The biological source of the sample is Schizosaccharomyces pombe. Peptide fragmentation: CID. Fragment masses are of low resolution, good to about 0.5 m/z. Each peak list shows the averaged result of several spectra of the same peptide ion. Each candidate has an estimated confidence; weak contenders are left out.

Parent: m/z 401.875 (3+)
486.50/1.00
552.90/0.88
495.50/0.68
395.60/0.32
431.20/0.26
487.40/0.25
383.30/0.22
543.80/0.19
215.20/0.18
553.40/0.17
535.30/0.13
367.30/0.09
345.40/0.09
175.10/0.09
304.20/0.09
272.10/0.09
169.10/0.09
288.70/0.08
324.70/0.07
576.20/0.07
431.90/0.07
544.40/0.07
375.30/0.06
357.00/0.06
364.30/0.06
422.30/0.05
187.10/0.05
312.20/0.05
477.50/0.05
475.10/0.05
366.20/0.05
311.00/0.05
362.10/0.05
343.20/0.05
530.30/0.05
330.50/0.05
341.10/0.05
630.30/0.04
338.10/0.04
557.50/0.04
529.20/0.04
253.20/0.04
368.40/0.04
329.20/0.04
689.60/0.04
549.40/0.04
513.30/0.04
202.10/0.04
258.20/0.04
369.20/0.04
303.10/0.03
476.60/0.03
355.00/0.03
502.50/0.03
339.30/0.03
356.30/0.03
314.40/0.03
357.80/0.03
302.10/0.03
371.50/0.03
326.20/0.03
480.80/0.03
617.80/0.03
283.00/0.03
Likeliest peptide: VDQATLTHYR (99%)
Modifications: none | Calculated mass: 1202.6044 Da | Intensity explained: 58% | Cleavages seen: 8 of 9 | Species: Schizosaccharomyces pombe
Fragment ions: [(486.50, "y8-H2O^2+"), (552.90, "y9^2+"), (495.50, "y8^2+"), (395.60, "y6^2+"), (431.20, "y7^2+"), (543.80, "y9-H2O^2+"), (215.20, "b2"), (345.40, "y5^2+"), (175.10, "y1"), (288.70, "y4^2+"), (576.20, "y4"), (187.10, "a2"), (343.20, "b3"), (338.10, "y2")]